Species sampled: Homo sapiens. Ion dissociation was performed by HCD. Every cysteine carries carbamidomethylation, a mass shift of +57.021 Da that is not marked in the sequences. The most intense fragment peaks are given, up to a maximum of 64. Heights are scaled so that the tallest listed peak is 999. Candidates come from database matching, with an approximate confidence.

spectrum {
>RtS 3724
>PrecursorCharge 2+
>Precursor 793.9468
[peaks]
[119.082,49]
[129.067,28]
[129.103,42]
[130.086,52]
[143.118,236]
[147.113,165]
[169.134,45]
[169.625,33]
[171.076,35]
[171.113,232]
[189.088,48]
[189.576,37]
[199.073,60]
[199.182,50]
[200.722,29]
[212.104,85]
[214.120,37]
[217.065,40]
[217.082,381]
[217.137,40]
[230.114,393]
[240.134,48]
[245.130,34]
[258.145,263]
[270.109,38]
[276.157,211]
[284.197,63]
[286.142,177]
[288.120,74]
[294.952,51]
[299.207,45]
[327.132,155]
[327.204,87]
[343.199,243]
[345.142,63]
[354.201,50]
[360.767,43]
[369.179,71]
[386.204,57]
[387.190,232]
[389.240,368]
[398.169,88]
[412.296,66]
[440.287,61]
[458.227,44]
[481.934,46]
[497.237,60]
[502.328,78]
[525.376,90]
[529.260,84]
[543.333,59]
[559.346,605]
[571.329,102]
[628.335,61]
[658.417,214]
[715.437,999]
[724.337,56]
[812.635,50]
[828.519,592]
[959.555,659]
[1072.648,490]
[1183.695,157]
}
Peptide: VADTQLMLGVGLIEK [99%]
PTMs: none; Chemical formula: C70H123N17O22S; From protein: DENN domain-containing protein 10 (DENND10, Q8TCE6); Location: 6-20
Ions assigned:
- y1-H2O+, 129.103
- y1-NH3+, 130.086
- a2+, 143.118
- y1+, 147.113
- b2+, 171.113
- internal DT-CO, 189.088
- internal DT-H2O, 199.073
- internal TQ-H2O, 212.104
- internal GVG, 214.120
- internal DT, 217.082
- internal TQ, 230.114
- a3+, 258.145
- internal ADT-H2O, 270.109
- y2+, 276.157
- internal GLI, 284.197
- b3+, 286.142
- internal ADT, 288.120
- internal DTQ-H2O, 327.132
- internal LGVG, 327.204
- internal TQL, 343.199
- internal DTQ, 345.142
- b4-H2O+, 369.179
- b4+, 387.190
- y3+, 389.240
- internal DTQL, 458.227
- b5-H2O+, 497.237
- y4+, 502.328
- y5+, 559.346
- b6+, 628.335
- y6+, 658.417
- y7+, 715.437
- y8+, 828.519
- y9+, 959.555
- y10+, 1072.648